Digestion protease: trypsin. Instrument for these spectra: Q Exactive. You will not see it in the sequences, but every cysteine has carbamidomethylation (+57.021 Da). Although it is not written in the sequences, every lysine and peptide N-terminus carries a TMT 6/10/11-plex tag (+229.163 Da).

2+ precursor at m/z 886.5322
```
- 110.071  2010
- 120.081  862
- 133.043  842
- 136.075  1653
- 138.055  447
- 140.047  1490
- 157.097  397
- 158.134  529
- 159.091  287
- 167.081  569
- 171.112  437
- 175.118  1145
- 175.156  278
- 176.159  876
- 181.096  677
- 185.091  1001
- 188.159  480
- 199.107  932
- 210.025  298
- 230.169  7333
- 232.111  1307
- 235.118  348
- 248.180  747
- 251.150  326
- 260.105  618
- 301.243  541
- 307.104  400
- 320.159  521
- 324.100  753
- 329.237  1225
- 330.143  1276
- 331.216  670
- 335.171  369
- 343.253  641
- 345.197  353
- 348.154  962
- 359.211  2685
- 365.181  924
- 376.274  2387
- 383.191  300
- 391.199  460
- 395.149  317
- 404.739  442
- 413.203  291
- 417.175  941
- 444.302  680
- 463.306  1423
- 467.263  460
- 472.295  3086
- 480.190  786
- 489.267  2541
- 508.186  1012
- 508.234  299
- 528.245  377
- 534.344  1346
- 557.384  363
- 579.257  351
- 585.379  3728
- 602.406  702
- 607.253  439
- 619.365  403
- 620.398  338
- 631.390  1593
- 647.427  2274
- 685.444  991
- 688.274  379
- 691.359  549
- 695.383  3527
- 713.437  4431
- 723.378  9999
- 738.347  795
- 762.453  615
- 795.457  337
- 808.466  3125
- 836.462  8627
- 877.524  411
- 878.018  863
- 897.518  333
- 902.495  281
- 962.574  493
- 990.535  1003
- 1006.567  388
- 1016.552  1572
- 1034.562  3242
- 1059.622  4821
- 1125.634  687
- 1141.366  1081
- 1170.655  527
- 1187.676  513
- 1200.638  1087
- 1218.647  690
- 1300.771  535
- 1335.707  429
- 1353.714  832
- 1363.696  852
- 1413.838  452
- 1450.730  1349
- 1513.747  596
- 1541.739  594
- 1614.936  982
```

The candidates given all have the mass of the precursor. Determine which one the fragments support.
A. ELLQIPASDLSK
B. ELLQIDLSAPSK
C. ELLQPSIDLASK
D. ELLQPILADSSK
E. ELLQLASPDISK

(C)
Matched b and y ions stand at 10 for A, 11 for B, 16 for C, 11 for D and 10 for E.

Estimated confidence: high
Peaks accounted for: 376.27 is y1, 463.31 is y2, 534.34 is y3, 647.43 is y4, 762.45 is y5, 962.57 is y7, 1059.62 is y8, 1187.68 is y9, 1300.77 is y10, 1413.84 is y11, 359.21 is b1, 472.30 is b2, 585.38 is b3, 713.44 is b4, 897.52 is b6, 1125.63 is b8, 1170.66 is y9-NH3, 331.22 is a1, 444.30 is a2, 557.38 is a3, 685.44 is a4, 877.52 is precursor-H2O^2, 878.02 is precursor-NH3^2, 413.20 is PSID internal, 230.17 is cleaved tag